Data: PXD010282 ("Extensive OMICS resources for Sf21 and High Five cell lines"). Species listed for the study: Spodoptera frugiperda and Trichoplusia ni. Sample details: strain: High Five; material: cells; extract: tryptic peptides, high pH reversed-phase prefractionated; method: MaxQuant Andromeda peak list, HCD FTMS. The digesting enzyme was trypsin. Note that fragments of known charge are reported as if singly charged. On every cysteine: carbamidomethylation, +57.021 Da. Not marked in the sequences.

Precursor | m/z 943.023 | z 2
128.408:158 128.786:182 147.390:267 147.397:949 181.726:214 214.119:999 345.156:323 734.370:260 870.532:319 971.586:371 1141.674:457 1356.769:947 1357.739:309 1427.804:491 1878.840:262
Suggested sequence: VNMIAGGTGITPMLQLIR
Chance of being right: 90%
Molecular formula: C82H145N23O23S2
Backbone bonds with an ion: 7 of 17
From protein: NADH-cytochrome b5 reductase (LOC113508463, A0A7E5X2B7)
Organism: Trichoplusia ni
Peaks accounted for: 214.119 b2, 345.156 b3, 870.532 y7, 971.586 y8, 1141.674 y10, 1356.769 y13, 1427.804 y14